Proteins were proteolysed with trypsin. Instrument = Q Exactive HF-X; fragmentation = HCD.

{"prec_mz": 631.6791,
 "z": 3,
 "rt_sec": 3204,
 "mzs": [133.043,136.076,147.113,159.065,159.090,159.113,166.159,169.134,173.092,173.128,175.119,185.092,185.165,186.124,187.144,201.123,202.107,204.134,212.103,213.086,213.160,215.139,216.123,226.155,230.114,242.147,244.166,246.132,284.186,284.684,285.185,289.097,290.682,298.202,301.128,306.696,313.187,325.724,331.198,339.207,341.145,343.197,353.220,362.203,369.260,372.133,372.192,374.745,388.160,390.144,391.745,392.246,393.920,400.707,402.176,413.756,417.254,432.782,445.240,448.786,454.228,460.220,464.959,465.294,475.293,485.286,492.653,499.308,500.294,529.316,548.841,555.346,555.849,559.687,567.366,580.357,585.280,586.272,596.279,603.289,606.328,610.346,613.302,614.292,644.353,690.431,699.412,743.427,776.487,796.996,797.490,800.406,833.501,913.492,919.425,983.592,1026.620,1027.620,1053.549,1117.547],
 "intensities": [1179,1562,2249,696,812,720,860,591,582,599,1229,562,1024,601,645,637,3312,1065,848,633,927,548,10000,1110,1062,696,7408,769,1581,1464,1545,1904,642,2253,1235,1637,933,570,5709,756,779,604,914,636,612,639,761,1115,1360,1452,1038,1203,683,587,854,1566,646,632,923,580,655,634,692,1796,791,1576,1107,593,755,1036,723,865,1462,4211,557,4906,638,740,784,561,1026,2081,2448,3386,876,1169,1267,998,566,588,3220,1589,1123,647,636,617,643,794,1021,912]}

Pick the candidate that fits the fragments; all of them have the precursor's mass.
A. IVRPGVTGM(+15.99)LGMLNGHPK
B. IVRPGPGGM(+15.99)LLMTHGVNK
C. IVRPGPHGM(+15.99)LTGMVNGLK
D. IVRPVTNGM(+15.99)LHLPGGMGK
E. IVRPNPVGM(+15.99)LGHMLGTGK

It is E, IVRPNPVGM(+15.99)LGHMLGTGK. b and y ions with a match: 4 for A, 5 for B, 4 for C, 5 for D and 16 for E.

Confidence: 0.99
Assignments: 147.113 -> y1+, 204.134 -> y2+, 362.203 -> y4+, 606.328 -> y6+, 800.406 -> y8+, 400.707 -> y8++, 913.492 -> y9+, 1117.547 -> y11+, 213.160 -> b2+, 369.260 -> b3+, 580.357 -> b5+, 290.682 -> b5++, 339.207 -> b6++, 833.501 -> b8+, 417.254 -> b8++, 644.353 -> b12++, 186.124 -> y2-H2O+, 173.092 -> y4-NH3++, 1053.549 -> y11-CH4SO+, 185.165 -> a2+, 610.346 -> precursor-CH4SO+++